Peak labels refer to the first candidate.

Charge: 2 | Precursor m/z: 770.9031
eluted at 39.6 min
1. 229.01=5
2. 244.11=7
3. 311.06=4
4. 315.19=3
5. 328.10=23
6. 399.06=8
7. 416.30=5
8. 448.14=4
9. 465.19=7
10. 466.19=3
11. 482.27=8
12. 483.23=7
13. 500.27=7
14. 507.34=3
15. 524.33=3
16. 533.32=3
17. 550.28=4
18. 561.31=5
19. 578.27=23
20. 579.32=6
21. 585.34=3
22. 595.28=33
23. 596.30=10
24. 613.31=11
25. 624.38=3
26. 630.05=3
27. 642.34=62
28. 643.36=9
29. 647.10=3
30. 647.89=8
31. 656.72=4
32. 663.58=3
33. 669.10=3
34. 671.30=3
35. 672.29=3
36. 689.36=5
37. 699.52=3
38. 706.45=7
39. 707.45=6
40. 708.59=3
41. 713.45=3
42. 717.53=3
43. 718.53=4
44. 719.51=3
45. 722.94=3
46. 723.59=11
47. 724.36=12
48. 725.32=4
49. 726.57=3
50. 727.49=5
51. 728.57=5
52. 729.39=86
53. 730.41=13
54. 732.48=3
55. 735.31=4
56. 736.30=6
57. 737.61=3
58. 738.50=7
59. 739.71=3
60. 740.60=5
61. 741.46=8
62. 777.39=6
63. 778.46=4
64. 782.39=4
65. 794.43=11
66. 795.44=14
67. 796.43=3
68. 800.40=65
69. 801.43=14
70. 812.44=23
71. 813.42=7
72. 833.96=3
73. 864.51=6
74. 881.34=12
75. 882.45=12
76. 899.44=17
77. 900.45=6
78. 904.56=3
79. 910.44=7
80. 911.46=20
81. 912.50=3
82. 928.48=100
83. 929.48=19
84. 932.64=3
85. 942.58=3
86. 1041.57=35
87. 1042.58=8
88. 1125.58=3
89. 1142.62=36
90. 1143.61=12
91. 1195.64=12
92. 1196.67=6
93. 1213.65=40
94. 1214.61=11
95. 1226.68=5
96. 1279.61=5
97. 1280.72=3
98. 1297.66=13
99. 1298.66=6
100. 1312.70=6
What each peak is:
ion	m/z
b2	229.01
y2	244.11
b3-17	311.06
y3	315.19
b3	328.10
b4	399.06
y4	416.30
b5-18	482.27
b5	500.27
a6	585.34
b6-18	595.28
b6	613.31
y6-18	624.38
y6	642.34
y6 iso1	643.36
a7	713.45
b7-17	724.36
b7-17 iso1	725.32
y7	729.39
y7 iso1	730.41
b7	741.46
y8-18	782.39
b8-18	794.43
b8-17	795.44
b8-17 iso1	796.43
y8	800.40
y8 iso1	801.43
b8	812.44
b8 iso1	813.42
b9-17	882.45
b9	899.44
b9 iso1	900.45
y9-18	910.44
y9-17	911.46
y9-17 iso1	912.50
y9	928.48
y9 iso1	929.48
y10	1041.57
y10 iso1	1042.58
y11	1142.62
y11 iso1	1143.61
y12-18	1195.64
y12	1213.65
y12 iso1	1214.61
b12	1226.68
b13-18	1279.61
b13	1297.66
b13 iso1	1298.66
y13	1312.70
Sequences that fit:
1) NNVATIQASPETAPK - 99%
PTMs: none
Elemental formula: C65H109N19O24
Mass error: +1.5 ppm
Backbone bonds with an ion: 11 of 14
From protein: P110 membrane protein (p110, Q600G1)
Protein positions: 506-520
Residues the ladder does not order: P10-E11, P14-K15

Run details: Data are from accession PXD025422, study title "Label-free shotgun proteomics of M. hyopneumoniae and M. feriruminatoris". The study covers Mesomycoplasma hyopneumoniae 232 and Mycoplasma feriruminatoris. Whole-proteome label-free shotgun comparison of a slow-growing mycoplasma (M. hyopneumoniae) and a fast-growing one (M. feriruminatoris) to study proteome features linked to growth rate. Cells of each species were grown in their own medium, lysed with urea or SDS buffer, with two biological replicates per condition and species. Sample details: strain: 232; material: cells; medium: Hayflick medium without glucose with 0.5% sodium pyruvate; time: 48 h growth. The peptides come from proteins digested with trypsin. Mass spectrometer: LTQ Orbitrap Velos. Fragmentation method: CID. Fragments were measured at unit resolution, so match them within 0.5 m/z.